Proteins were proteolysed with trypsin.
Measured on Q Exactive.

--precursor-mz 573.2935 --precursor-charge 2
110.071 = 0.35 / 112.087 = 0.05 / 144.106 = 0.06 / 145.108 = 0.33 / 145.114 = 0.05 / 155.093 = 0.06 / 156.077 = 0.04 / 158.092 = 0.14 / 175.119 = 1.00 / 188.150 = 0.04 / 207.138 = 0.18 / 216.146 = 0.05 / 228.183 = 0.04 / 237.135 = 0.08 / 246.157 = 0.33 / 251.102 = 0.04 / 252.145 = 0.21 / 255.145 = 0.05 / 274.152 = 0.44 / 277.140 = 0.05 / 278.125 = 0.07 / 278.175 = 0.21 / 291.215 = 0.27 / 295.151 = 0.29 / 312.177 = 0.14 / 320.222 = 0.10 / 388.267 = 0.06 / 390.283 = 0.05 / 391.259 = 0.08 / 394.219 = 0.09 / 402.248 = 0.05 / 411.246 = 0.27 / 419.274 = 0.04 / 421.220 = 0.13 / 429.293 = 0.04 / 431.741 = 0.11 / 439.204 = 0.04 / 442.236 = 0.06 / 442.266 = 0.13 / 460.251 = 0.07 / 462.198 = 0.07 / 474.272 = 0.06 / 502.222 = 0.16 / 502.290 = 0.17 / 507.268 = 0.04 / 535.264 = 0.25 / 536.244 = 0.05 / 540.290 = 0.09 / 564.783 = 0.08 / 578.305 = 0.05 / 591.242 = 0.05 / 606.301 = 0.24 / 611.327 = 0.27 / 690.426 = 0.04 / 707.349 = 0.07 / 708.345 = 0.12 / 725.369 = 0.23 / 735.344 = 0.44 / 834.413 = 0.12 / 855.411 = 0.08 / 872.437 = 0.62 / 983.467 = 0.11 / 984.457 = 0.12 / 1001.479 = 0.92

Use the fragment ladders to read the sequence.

The 2+ precursor at m/z 573.2935 corresponds to a neutral mass of 1144.572 Da.

y-ion ladder, read starting at the C-terminus, from H2O plus a proton (19.018):
y1 175.119: +156.101 = R
y2 312.177: +137.058 = H
y3 411.246: +99.069 = V
y4 540.290: +129.044 = E
y5 611.327: +71.037 = A
y6 725.369: +114.042 = N
y7 872.437: +147.068 = F
What remains between the final y ion and the whole peptide (MH+)? 273.14 = E with the terminal +144.10

Beginning at a proton (1.007), read the b ions from the N-terminus:
b1 274.152: +273.145 = E with the terminal +144.10
b2 421.220: +147.068 = F
b3 535.264: +114.044 = N
b4 606.301: +71.037 = A
b5 735.344: +129.043 = E
b6 834.413: +99.069 = V
Spacing between the final b ion and MH+ minus water: 293.16 = tentatively H + R, order unknown

For the matched peptide, [iTRAQ4plex]-EFNAEVHR, the calculated mass is 1144.575 Da.

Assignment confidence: 0.99
Annotation: imm H (110.071), imm R-NH3 (112.087), tag ion (145.108), y1-NH3+ (158.092), y1+ (175.119), internal VH (237.135), a1+ (246.157), b1+ (274.152), y2-NH3+ (295.151), y2+ (312.177), y3-NH3+ (394.219), y3+ (411.246), b2+ (421.220), internal FNAE (462.198), a3+ (507.268), b3+ (535.264), y4+ (540.290), parent-NH3++ (564.783), a4+ (578.305), b4+ (606.301), y5+ (611.327), a5+ (707.349), y6-NH3+ (708.345), y6+ (725.369), b5+ (735.344), b6+ (834.413), y7-NH3+ (855.411), y7+ (872.437)